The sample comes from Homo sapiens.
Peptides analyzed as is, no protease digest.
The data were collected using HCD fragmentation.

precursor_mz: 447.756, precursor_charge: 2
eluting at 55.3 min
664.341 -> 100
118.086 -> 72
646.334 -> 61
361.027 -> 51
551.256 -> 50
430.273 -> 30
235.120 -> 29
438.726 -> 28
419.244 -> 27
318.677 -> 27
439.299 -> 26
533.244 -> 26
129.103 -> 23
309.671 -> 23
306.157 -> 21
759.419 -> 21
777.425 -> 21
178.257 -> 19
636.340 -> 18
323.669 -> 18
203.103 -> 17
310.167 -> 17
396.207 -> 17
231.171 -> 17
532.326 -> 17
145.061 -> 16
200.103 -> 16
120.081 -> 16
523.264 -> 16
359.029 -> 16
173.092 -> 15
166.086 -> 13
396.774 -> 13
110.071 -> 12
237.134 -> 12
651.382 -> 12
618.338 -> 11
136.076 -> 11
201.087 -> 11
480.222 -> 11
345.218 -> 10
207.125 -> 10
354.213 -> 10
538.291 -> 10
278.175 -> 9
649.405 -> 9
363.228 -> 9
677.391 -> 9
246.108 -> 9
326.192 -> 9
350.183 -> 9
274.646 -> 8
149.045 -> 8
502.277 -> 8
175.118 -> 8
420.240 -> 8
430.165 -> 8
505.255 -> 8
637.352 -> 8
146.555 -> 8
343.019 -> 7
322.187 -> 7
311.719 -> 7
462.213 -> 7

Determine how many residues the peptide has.
9 residues long.

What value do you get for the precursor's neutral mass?
The calculation (m/z − 1.00728) × 2 returns 893.497 Da.

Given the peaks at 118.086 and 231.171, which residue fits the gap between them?
Observed difference: 113.085. Matching residue: leucine or isoleucine (L/I). Residue mass: 113.084.

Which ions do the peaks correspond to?
110.071 is imm(H), 118.086 is y1+, 145.061 is b2+, 231.171 is y2+, 246.108 is b3+, 306.157 is int(PHA), 322.187 is int(HAL), 323.669 is b7-H2O++, 419.244 is int(PHAL), 462.213 is b5-H2O+, 480.222 is b5+, 523.264 is a6+, 532.326 is int(PHALI), 533.244 is b6-H2O+, 551.256 is b6+, 646.334 is b7-H2O+, 649.405 is y6+, 664.341 is b7+, 759.419 is b8-H2O+, 777.425 is b8+

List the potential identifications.
SGTPHALIV
Probability correct: 0.99

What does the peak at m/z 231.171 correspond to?
The peak at m/z 231.171 is y2+: the last 2 residues (IV), charge 1+.

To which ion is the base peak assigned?
mz=664.341; ion=b7+; description=the first 7 residues (SGTPHAL), charge 1+